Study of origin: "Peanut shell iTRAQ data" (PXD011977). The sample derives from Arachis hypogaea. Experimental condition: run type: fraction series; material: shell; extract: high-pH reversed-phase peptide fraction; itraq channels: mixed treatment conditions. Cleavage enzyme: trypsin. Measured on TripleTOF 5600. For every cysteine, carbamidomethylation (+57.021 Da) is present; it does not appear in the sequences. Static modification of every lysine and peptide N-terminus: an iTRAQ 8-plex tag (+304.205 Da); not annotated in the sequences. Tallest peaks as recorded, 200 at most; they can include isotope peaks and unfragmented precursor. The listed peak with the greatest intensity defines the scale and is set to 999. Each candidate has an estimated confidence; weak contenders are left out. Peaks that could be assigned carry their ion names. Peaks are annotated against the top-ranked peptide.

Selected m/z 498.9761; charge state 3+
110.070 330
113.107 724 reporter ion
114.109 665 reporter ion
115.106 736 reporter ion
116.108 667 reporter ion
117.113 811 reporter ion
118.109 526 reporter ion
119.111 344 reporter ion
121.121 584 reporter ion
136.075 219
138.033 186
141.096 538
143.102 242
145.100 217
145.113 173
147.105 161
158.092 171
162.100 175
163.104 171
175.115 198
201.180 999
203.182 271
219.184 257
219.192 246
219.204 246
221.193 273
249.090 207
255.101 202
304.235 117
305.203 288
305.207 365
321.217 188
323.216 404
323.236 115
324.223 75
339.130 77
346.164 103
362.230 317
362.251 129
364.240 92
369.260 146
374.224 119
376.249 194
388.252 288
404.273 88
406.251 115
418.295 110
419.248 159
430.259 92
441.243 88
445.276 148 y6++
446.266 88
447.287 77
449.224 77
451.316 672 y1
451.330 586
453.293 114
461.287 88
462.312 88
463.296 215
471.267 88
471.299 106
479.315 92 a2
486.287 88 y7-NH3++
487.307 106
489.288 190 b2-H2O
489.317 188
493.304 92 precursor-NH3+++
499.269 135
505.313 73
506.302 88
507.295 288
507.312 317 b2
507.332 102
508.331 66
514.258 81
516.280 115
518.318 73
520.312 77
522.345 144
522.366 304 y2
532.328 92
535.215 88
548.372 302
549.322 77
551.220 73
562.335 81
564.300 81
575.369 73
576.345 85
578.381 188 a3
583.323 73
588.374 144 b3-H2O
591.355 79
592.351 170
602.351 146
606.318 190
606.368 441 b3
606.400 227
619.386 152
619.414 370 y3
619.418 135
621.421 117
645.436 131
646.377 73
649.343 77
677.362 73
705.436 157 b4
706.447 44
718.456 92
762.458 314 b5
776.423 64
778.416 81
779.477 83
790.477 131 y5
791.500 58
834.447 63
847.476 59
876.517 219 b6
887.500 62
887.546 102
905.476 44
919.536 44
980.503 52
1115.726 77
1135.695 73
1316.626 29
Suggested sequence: TTVVGNPAK
P(correct): 0.99
Mods: only the fixed ones; Chemical formula: C52[13C]14H115N17[15N]2O19; Precursor error: +2.5 ppm; Explained intensity: 36%; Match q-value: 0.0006; Neutral mass: 1493.906 Da; Order taken from the database: T1-T2